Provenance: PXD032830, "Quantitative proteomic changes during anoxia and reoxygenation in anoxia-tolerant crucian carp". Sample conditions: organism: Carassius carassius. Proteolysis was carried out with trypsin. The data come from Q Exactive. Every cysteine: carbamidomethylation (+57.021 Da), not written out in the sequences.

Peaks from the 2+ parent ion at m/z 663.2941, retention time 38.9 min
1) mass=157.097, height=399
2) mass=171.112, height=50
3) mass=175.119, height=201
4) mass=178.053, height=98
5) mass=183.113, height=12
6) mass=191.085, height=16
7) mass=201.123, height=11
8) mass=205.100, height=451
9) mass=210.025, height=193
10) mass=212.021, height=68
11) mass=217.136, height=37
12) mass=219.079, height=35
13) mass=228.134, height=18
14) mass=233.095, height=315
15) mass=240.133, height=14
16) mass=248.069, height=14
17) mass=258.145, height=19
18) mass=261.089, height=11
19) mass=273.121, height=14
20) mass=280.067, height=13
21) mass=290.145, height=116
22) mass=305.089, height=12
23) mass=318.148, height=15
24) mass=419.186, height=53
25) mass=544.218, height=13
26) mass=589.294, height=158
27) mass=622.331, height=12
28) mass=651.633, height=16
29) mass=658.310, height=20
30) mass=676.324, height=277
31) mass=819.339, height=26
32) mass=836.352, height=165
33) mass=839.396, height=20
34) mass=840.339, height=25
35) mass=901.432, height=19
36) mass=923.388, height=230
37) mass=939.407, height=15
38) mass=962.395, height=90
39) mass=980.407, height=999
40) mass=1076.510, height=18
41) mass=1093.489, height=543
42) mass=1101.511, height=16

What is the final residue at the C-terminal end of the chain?
Arginine [R].

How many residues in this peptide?
12 residues.

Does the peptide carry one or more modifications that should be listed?
No, none.

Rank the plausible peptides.
#1 TMLGSCSGLEDR (99%)

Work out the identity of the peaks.
175.119 y1
290.145 y2
419.186 y3
589.294 y5
676.324 y6
836.352 y7
923.388 y8
980.407 y9
1093.489 y10
233.095 b2
273.121 y2-NH3
658.310 y6-H2O
962.395 y9-H2O
205.100 a2
171.112 internal LG
240.133 internal LGS-H2O
248.069 internal SC
258.145 internal LGS
305.089 internal GSC

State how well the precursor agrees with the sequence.
-1.1 ppm, based on a calculated m/z of 663.2948.

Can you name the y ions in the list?
y1, y2, y3, y5, y6, y7, y8, y9 and y10.

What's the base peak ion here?
m/z 980.407 is labelled y9, which refers to the last 9 residues (GSCSGLEDR), charge 1+.